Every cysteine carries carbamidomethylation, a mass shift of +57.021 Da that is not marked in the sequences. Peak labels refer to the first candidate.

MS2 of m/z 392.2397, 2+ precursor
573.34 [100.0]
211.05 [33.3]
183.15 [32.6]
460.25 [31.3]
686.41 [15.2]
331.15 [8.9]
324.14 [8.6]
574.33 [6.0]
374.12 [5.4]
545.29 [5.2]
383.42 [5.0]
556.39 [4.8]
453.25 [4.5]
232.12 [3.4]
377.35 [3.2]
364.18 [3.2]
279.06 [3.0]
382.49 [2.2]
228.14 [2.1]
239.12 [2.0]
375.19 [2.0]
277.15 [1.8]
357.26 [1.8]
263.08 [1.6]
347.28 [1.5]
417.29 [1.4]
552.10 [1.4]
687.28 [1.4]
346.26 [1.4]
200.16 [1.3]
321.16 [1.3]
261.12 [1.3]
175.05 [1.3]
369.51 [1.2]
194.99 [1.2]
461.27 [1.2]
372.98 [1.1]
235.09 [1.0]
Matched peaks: 183.15: a2, 211.05: b2, 232.12: y2, 324.14: b3, 331.15: y3, 383.42: parent-18^2+, 453.25: b4, 460.25: y4, 461.27: y4 iso1, 556.39: y5-17, 573.34: y5, 574.33: y5 iso1, 686.41: y6, 687.28: y6 iso1
Interpretation: PLIEVGR
Match confidence: 99%
Modified residues: none; Molecular formula: C35H62N10O10; Bonds covered: 5 of 6; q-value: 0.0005; Protein: Vegetative catalase (katA, P26901); Organism: Bacillus subtilis; Precursor neutral mass: 782.465 Da; Peptide ends: one end was not made by the enzyme

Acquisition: The sample material stems from Bacillus subtilis subsp. subtilis str. 168. Sample conditions: strain: 168 trp+; material: cells; extract: trypsin digest; method: LTQ Orbitrap Elite, CID. Protein digestion was performed with trypsin. MS2 fragmentation method: CID. MS2 resolution: low (0.5 m/z tolerance).